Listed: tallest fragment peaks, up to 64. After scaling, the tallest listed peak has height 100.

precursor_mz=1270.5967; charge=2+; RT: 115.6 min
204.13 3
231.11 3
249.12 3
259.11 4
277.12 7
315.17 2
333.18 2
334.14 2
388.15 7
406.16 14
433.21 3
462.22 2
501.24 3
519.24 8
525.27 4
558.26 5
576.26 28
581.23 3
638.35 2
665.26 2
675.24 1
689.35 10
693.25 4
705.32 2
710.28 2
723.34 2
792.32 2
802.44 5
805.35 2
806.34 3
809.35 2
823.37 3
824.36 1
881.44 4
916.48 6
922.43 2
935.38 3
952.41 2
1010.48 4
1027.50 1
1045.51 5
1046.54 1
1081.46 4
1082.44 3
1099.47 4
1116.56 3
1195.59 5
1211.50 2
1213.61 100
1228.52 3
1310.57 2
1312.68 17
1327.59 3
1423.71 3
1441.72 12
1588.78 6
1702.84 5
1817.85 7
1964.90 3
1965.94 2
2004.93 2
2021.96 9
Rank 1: EFEIGFDNFEVPAENLLGGEEGK 99%
Modifications: none
Chemical formula: C114H166N26O40
Calculated mass: 2539.1755 Da
Backbone bonds with an ion: 19 of 22
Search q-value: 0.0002
Precursor neutral mass: 2539.179 Da
Labelled peaks:
204.13	y2 +GK
333.18	y3 +E
462.22	y4 +E
689.35	y7 +LGG
802.44	y8 +L
916.48	y9 +N
1045.51	y10 +E
1116.56	y11 +A
1213.61	y12 +P
1312.68	y13 +V
1441.72	y14 +E
1588.78	y15 +F
1702.84	y16 +N
1817.85	y17 +D
277.12	b2 +EF
406.16	b3 +E
519.24	b4 +I
576.26	b5 +G
723.34	b6 +F
952.41	b8 +DN
1099.47	b9 +F
1228.52	b10 +E
1327.59	b11 +V
2021.96	b18
315.17	y3-H2O
1027.50	y10-H2O
1195.59	y12-H2O
1423.71	y14-H2O
259.11	b2-H2O
388.15	b3-H2O
501.24	b4-H2O
558.26	b5-H2O
705.32	b6-H2O
935.38	b8-NH3
1081.46	b9-H2O
1082.44	b9-NH3
1211.50	b10-NH3
1310.57	b11-NH3
2004.93	b18-NH3
249.12	a2
433.21	int IGFD
525.27	int PAENL
638.35	int PAENLL

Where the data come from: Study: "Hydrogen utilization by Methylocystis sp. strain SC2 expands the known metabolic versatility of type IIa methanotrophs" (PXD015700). Sample from Methylocystis hydrogenophila. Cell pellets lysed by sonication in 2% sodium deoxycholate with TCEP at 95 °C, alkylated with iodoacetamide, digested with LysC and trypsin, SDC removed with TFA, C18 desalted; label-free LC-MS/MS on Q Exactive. Digestion enzyme: trypsin. The experiment used Q Exactive as its mass spectrometer.